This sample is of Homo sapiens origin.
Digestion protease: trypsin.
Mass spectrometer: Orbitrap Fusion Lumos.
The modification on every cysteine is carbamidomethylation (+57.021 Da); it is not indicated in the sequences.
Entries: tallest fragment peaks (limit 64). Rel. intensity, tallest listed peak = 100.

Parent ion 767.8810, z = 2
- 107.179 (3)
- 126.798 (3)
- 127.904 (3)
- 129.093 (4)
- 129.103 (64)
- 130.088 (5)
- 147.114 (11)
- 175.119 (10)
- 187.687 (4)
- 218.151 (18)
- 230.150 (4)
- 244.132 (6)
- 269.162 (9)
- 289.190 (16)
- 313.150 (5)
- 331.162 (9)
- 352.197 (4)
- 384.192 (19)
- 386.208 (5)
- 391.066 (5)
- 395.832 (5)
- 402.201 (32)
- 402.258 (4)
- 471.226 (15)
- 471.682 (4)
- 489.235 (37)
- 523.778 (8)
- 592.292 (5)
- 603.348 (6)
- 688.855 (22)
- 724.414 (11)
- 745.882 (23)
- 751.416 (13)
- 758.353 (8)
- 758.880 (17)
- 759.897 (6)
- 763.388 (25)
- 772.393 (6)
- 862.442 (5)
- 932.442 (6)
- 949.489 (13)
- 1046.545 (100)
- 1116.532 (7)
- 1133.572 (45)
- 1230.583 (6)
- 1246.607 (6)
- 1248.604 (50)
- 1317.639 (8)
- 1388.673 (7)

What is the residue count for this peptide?
It has 15 residues.

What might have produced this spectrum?
GTKDSPSVCSNLAAK
Confidence: very high, 99%

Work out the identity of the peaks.
147.114: y1
218.151: y2
289.190: y3
603.348: y6
763.388: y7
862.442: y8
949.489: y9
1046.545: y10
523.778: y10^2
1133.572: y11
1248.604: y12
688.855: y13^2
402.201: b4
489.235: b5
772.393: b8
1246.607: b12
1317.639: b13
1388.673: b14
129.103: y1-18
130.088: y1-17
932.442: y9-17
1116.532: y11-17
1230.583: y12-18
269.162: b3-18
384.192: b4-18
471.226: b5-18
758.880: prec-18^2
230.150: int. TK
244.132: int. KD
331.162: int. KDS
386.208: int. SNLA

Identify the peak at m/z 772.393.
The peak at m/z 772.393 is b8: the first 8 residues (GTKDSPSV), charge 1+.